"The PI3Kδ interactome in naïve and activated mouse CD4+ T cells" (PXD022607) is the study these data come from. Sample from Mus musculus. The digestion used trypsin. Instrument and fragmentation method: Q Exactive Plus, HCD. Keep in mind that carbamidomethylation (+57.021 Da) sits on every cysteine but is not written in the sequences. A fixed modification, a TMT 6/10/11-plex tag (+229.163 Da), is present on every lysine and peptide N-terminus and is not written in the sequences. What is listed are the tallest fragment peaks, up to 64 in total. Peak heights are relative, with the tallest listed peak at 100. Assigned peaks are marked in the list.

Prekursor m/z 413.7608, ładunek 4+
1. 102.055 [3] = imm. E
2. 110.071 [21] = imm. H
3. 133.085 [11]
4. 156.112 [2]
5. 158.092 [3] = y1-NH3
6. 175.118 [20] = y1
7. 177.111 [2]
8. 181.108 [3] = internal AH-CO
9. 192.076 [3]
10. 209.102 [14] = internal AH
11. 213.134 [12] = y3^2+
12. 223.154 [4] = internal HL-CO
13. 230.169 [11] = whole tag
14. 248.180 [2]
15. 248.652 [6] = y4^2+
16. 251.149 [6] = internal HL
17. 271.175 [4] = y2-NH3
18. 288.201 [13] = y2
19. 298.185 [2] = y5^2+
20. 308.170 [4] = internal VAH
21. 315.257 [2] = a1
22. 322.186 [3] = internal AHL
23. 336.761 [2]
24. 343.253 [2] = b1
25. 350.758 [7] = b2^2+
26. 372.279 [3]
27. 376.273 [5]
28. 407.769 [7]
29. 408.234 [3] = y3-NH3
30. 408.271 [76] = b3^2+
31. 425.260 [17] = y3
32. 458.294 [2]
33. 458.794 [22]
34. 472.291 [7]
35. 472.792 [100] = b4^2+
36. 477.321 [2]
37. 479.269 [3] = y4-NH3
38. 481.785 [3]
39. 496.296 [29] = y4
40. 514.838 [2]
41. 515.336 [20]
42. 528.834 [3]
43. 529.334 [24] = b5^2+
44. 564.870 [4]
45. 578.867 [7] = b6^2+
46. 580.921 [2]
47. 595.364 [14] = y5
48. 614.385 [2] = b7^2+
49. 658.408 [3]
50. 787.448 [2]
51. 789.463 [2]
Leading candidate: LKDEIVAHLR (99%)
PTMs: only the fixed ones
Theoretical neutral mass: 1651.0187 Da
Explained intensity: 79%
Source protein: Complex I intermediate-associated protein 30, mitochondrial (Ndufaf1, Q9CWX2)
Position in protein: 98-107
Protein's organism: Mus musculus